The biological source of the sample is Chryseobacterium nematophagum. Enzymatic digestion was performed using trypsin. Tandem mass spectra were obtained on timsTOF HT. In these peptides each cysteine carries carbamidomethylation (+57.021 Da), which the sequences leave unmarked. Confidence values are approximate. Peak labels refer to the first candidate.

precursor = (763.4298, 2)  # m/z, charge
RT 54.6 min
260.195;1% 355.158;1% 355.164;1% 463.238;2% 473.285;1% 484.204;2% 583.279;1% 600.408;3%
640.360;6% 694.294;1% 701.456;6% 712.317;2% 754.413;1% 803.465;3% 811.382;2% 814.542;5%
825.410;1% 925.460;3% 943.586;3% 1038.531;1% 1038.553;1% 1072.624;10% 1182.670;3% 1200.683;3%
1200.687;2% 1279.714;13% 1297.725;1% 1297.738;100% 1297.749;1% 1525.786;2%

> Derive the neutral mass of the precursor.
From (m/z − 1.00728) × 2 we get 1524.845 Da.

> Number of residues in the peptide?
It contains 13 residues.

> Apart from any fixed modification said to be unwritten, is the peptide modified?
No modification to report.

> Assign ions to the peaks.
260.20,y2
600.41,y5
701.46,y6
814.54,y7
943.59,y8
1072.62,y9
1200.68,y10
1297.74,y11
583.28,b5
712.32,b6
1182.67,y10-H2O
1279.71,y11-H2O
640.36,y11-H2O++
355.16,int(PQE)
484.20,int(PQEE)

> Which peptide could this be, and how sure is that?
- DLPQEELTNIILK - almost certain

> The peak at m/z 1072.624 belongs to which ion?
At m/z 1072.624 the ion is y9, which denotes the last 9 residues (EELTNIILK), charge 1+.

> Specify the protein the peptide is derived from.
Uncharacterized protein (D1632_06175, A0A3M7LB10), residues 35 to 47.